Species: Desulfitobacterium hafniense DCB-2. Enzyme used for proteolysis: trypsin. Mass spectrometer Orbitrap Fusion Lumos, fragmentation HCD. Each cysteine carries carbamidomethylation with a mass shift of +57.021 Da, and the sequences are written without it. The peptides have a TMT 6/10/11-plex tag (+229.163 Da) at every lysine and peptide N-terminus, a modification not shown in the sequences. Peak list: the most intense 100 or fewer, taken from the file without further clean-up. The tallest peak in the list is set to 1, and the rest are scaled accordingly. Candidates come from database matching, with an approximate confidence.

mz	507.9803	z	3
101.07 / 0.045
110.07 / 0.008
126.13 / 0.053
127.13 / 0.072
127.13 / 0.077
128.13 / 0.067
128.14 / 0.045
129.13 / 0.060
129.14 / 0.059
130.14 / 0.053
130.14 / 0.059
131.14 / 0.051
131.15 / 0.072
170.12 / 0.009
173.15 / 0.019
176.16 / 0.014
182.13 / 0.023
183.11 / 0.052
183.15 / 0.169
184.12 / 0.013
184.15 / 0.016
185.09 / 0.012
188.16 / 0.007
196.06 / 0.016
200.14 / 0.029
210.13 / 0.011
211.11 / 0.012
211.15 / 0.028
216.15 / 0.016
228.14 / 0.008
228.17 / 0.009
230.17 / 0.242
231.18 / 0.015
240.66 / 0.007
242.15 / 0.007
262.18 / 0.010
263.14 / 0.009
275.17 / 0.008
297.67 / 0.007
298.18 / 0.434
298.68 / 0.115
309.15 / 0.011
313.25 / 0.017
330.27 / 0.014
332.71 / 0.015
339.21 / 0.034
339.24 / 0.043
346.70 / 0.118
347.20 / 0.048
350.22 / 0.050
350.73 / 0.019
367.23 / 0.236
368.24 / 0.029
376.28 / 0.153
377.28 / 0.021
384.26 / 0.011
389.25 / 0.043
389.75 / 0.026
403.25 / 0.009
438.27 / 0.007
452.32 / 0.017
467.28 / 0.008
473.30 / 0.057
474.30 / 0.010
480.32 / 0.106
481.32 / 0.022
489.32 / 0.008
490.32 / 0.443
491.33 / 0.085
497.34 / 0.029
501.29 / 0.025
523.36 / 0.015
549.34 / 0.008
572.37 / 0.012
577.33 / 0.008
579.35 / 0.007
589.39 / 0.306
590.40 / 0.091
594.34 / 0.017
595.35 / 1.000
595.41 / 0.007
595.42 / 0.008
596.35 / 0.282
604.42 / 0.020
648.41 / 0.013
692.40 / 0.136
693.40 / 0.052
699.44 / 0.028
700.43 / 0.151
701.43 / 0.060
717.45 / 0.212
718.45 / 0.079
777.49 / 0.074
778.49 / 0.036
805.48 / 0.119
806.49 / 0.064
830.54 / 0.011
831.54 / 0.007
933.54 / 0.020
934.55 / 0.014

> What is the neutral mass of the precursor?
Computed: 1520.919 Da. Method: (m/z − 1.00728) × 3.

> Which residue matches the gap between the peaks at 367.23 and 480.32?
The gap is 113.09, which matches leucine or isoleucine (L/I), residue mass 113.08.

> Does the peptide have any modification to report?
Negative.

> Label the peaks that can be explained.
- 101.07: imm Q
- 110.07: imm H
- 126.13: reporter ion
- 127.13: reporter ion
- 127.13: reporter ion
- 128.13: reporter ion
- 128.14: reporter ion
- 129.13: reporter ion
- 129.14: reporter ion
- 130.14: reporter ion
- 130.14: reporter ion
- 131.14: reporter ion
- 131.15: reporter ion
- 183.15: int. PI-CO
- 184.15: int. PI-CO 13C
- 200.14: int. QV-CO
- 211.15: int. PI
- 228.14: int. QV
- 230.17: intact tag
- 231.18: intact tag 13C
- 240.66: b2²⁺
- 242.15: int. IQ
- 298.18: b3²⁺
- 298.68: b3²⁺ 13C
- 339.21: int. PIQ
- 339.24: a1
- 346.70: b4²⁺
- 347.20: b4²⁺ 13C
- 367.23: b1
- 368.24: b1 13C
- 376.28: y1
- 377.28: y1 13C
- 403.25: b5²⁺
- 438.27: int. PIQV
- 452.32: a2
- 467.28: b6²⁺
- 473.30: y2-NH3
- 474.30: y2-NH3 13C
- 480.32: b2
- 481.32: b2 13C
- 490.32: y2
- 491.33: y2 13C
- 572.37: y3-NH3
- 577.33: b3-H2O
- 589.39: y3
- 590.40: y3 13C
- 595.35: b3
- 596.35: b3 13C
- 692.40: b4
- 693.40: b4 13C
- 699.44: y4-H2O
- 700.43: y4-NH3
- 701.43: y4-NH3 13C
- 717.45: y4
- 718.45: y4 13C
- 777.49: a5
- 778.49: a5 13C
- 805.48: b5
- 806.49: b5 13C
- 830.54: y5
- 831.54: y5 13C
- 933.54: b6
- 934.55: b6 13C

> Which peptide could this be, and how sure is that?
HLDPIQVNK
How sure: high, 99%

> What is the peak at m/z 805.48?
m/z 805.48 corresponds to b5, i.e. the first 5 residues (HLDPI), charge 1+.

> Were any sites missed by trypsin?
None present.

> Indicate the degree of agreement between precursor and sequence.
Against the calculated m/z of 507.9766, the error is +7.2 ppm.